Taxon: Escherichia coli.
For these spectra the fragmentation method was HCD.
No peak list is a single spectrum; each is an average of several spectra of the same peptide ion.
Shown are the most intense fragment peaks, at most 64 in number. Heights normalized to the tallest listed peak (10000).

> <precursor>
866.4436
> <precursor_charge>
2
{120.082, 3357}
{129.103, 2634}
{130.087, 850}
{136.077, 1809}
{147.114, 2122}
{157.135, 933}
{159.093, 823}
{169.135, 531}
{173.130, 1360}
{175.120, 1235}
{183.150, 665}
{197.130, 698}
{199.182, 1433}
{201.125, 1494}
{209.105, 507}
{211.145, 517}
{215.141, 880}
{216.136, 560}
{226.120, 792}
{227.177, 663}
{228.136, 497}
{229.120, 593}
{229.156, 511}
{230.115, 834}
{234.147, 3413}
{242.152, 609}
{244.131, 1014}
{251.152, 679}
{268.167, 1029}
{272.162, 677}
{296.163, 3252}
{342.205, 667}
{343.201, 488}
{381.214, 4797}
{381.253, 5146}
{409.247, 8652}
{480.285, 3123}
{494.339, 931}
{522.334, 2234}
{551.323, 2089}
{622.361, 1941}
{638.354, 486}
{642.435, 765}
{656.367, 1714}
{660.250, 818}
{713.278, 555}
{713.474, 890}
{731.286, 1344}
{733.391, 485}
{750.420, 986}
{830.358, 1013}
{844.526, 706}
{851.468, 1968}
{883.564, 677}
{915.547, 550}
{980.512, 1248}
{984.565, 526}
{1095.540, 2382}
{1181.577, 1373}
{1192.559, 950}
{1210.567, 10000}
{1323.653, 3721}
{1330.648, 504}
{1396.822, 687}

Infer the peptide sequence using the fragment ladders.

The 2+ precursor at m/z 866.4436 corresponds to a neutral mass of 1730.873 Da.

The y-ion series, read from the C-terminus, with a start of 19.018 (water plus a proton):
y1 147.114: +128.096 = K
y2 234.147: +87.033 = S
y3 381.214: +147.067 = F
y4 480.285: +99.071 = V
y5 551.323: +71.038 = A
y6 622.361: +71.038 = A
y7 750.420: +128.059 = Q
y8 851.468: +101.048 = T
y9 980.512: +129.044 = E
y10 1095.540: +115.028 = D
y11 1210.567: +115.027 = D
y12 1323.653: +113.086 = L/I
Last y -> MH+ (whole peptide): 408.23 = a gap of unknown composition

b fragments, read from the N-terminus, starting with one proton (1.007):
b ion 296.163: +295.156 = a gap of unknown composition
b ion 409.247: +113.084 = L/I
b ion 522.334: +113.087 = L/I
b ion 1181.577: +659.243 = a gap of unknown composition

Result: <295.156>LLDDETQAAVFSK, incomplete where a mass is shown. L = Leu or Ile.

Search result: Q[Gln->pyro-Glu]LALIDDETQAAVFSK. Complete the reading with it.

295.156: Q[Gln->pyro-Glu]LA, 295.153 by calculation
Peptide mass: 1730.873 Da (calculated).

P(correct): 99%
Fragment assignments: 120.082 imm(F) | 129.103 y_1-H2O | 130.087 y_1-NH3 | 147.114 y_1 | 197.130 a_2 | 199.182 int LI-CO | 201.125 int ID-CO | 216.136 y_2-H2O | 227.177 int LI | 229.120 int ID | 230.115 int TQ | 234.147 y_2 | 242.152 int AAV | 268.167 a_3 | 296.163 b_3 | 342.205 int LID | 381.214 y_3 | 381.253 a_4 | 409.247 b_4 | 480.285 y_4 | 494.339 a_5 | 522.334 b_5 | 551.323 y_5 | 622.361 y_6 | 733.391 y_7-NH3 | 750.420 y_7 | 851.468 y_8 | 980.512 y_9 | 1095.540 y_10 | 1181.577 b_11 | 1192.559 y_11-H2O | 1210.567 y_11 | 1323.653 y_12